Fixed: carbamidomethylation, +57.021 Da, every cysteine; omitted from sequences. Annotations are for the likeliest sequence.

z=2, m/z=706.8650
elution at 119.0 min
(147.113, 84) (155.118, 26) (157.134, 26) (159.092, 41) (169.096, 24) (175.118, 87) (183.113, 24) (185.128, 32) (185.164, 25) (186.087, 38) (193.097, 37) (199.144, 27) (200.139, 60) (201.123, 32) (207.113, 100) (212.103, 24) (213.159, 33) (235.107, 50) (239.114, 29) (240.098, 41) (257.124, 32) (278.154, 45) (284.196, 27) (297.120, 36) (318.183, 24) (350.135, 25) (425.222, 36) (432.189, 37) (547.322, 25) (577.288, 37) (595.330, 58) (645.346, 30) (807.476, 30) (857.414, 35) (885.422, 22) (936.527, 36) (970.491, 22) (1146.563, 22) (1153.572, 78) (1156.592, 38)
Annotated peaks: 147.113 is y1 +K, 278.154 is y2 +M, 425.222 is y3 +F, 595.330 is y5 +GL, 807.476 is y7 +VI, 936.527 is y8 +E, 1156.592 is y10 +GY, 257.124 is b2 +QQ, 239.114 is b2-H2O, 240.098 is b2-NH3, 297.120 is b3-NH3, 857.414 is b8-H2O, 970.491 is b9-H2O, 284.196 is int. IGL, 318.183 is int. GLF, 350.135 is int. GYE
Peptide candidates:
* QQGYEVIGLFMK - 0.99
Precursor mass error: -1.1 ppm
Share of listed intensity explained: 39%
Backbone bonds with an ion: 7 of 11
Protein: tRNA-specific 2-thiouridylase MnmA (mnmA, Q1LJ45)
Protein's organism: Cupriavidus metallidurans
Precursor neutral mass: 1411.715 Da

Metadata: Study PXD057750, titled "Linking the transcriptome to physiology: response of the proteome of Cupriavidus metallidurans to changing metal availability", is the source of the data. Sampled organism(s): Cupriavidus metallidurans CH34. Conditions of this sample: medium: Tris-buffered mineral salt medium with sodium gluconate. Enzymatic digestion was performed using trypsin. Run on Orbitrap Exploris 480, fragmented with HCD.